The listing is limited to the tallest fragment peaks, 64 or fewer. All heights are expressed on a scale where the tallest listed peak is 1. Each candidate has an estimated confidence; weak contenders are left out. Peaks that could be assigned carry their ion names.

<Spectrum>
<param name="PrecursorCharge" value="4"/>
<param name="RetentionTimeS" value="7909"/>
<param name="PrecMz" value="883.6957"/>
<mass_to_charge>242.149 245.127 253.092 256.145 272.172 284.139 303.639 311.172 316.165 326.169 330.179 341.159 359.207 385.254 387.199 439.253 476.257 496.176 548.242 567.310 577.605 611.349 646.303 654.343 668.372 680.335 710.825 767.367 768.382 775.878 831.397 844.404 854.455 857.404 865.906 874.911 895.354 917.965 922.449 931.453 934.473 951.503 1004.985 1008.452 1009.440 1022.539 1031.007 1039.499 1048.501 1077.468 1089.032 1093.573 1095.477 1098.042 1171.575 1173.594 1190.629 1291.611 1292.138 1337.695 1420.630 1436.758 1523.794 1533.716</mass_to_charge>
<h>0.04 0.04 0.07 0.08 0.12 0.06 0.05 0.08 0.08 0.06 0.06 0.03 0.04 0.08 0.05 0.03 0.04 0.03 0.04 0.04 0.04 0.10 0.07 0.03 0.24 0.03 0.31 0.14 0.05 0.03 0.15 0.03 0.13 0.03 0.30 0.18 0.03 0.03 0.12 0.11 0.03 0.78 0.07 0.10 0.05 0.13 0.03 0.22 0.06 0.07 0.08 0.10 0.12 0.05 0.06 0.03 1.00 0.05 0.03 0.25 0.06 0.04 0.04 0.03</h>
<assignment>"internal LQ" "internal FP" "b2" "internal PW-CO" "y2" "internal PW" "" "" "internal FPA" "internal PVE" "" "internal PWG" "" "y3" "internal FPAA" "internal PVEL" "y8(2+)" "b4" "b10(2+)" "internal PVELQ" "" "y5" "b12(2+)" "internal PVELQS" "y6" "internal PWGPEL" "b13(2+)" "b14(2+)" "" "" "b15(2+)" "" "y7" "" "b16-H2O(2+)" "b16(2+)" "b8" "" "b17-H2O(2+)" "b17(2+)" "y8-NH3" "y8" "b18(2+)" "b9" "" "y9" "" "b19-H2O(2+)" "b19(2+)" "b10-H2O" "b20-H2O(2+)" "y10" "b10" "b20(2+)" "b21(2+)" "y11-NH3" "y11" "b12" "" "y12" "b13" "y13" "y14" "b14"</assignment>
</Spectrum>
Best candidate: HDQDRDGALSPVELQSLFSVFPAAPWGPELPR
Conf.: 99%
Modifications: none
Monoisotopic mass: 3530.7583 Da
Mass error: -1.3 ppm
Matched intensity: 92%
Bonds covered: 23 of 31
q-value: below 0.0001
From protein: Mitochondrial Rho GTPase 2 (RHOT2, Q8IXI1)
Location: 316-347
Protein's organism: Homo sapiens
Measured neutral mass: 3530.754 Da

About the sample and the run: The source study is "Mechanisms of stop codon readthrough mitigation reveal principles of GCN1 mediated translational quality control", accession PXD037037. The study covers Caenorhabditis elegans and Homo sapiens. For digestion, trypsin was used. Peptides were fragmented with HCD and the spectra were recorded on Q Exactive HF.